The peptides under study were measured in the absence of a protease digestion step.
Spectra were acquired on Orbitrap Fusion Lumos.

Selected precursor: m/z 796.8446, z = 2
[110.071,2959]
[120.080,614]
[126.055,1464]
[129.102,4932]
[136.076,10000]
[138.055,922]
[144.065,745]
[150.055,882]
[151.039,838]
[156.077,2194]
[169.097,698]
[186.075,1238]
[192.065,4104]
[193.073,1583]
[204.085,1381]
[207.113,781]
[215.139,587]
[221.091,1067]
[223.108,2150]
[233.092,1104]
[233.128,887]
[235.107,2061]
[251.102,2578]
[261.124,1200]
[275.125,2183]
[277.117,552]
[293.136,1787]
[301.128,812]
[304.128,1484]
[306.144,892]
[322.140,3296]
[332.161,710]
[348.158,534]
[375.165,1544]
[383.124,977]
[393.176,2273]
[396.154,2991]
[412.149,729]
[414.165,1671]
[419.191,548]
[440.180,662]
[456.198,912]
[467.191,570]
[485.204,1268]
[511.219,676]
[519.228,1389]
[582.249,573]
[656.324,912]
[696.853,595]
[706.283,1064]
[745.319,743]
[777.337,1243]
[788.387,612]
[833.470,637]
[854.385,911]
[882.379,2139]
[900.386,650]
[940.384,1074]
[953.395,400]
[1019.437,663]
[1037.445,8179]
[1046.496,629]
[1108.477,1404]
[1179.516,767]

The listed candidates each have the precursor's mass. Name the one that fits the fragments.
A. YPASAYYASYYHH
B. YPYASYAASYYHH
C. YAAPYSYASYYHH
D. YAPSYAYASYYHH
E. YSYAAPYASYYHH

E, that is, YSYAAPYASYYHH.

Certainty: confident
Annotated peaks: Imm-H 110.071 | Imm-Y 136.076 | y1 156.077 | int AP 169.097 | int YA-CO 207.113 | a2 223.108 | b2-H2O 233.092 | int PY-CO 233.128 | int YA 235.107 | b2 251.102 | int PY 261.124 | y2-H2O 275.125 | y2 293.136 | int YH 301.128 | int SYA-H2O 304.128 | int YAA 306.144 | int SYA 322.140 | int APY 332.161 | int SYAA 393.176 | b3-H2O 396.154 | b3 414.165 | int PYAS 419.191 | y3 456.198 | b4-H2O 467.191 | b4 485.204 | y8 2+ 519.228 | y5 706.283 | int PYASYY 745.319 | y6 777.337 | y7 940.384 | y8-H2O 1019.437 | y8 1037.445 | y9 1108.477 | y10 1179.516